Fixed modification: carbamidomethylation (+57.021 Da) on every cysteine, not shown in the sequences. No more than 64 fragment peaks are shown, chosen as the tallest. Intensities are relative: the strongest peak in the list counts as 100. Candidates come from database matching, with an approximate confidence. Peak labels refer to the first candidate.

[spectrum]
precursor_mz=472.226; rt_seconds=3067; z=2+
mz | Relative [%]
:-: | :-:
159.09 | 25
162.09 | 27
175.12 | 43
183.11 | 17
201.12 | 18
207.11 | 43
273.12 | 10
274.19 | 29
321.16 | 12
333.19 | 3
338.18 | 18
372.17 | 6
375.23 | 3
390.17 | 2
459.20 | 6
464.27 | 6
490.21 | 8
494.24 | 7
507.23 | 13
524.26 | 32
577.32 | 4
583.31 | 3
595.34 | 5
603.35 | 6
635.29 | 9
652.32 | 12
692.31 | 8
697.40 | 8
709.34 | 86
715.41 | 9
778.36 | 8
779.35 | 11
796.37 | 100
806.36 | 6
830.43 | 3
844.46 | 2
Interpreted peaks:
y1: 175.12
y2: 338.18
y3: 524.26
y4: 652.32
y5: 709.34
y6: 796.37
y2-NH3: 321.16
y3-NH3: 507.23
y4-NH3: 635.29
y5-NH3: 692.31
y6-H2O: 778.36
a2: 207.11
internal SGQ: 273.12
internal GQW: 372.17
internal SGQW: 459.20
imm W: 159.09
Ranked matches:
  FSGQWYR | 99%
Modifications: none | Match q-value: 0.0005 | Protein: Lipocalin-15 (lcn15, A0A1S3PHD4) | Measured neutral mass: 942.437 Da | Residues whose order the peaks leave open: none

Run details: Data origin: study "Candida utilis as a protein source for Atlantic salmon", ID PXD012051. Sample: Salmo salar. The sample: material: blood plasma. The proteins had been digested by trypsin. Source instrument: Q Exactive.